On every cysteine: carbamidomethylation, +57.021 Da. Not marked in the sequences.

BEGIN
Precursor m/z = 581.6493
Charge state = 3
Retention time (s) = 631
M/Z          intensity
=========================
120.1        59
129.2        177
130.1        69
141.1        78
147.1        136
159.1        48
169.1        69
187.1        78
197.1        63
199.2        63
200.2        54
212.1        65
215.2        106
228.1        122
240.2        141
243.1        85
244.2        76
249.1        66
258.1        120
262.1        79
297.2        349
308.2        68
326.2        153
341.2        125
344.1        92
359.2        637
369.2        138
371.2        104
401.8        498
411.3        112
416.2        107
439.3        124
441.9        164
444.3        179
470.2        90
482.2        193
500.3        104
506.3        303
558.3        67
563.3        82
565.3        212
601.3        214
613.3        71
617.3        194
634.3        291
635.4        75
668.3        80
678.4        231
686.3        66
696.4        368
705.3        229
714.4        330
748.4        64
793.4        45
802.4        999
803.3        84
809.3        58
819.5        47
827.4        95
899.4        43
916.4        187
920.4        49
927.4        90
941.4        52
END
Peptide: EKEITIINPAQFPDK
Reliability: firm
Lower-ranked matches: none found
Modified residues: none; Calculated mass: 1741.9251 Da; Precursor error: +0.6 ppm; Intensity explained: 60%; Order not shown by the fragments: E1-K2, E3-I4
Explained peaks:
m/z 120.1: imm. F
m/z 147.1: y1
m/z 240.2: b2-H2O
m/z 258.1: b2
m/z 262.1: y2
m/z 341.2: y3-H2O
m/z 359.2: y3
m/z 369.2: b3-H2O
m/z 401.8: y7^2
m/z 482.2: b4-H2O
m/z 500.3: b4
m/z 506.3: y4
m/z 601.3: b5
m/z 613.3: y11-H2O^2
m/z 617.3: y5-NH3
m/z 634.3: y5
m/z 635.4: y5 isotope
m/z 696.4: b6-H2O
m/z 705.3: y6
m/z 714.4: b6
m/z 802.4: y7
m/z 803.3: y7 isotope
m/z 827.4: b7
m/z 899.4: y8-NH3
m/z 916.4: y8
m/z 941.4: b8

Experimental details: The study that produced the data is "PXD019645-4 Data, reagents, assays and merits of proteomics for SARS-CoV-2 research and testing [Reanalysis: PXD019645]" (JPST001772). Proteins were subjected to digestion with trypsin. Instrument: Orbitrap Fusion Lumos. MS2 resolution: low (0.5 m/z tolerance).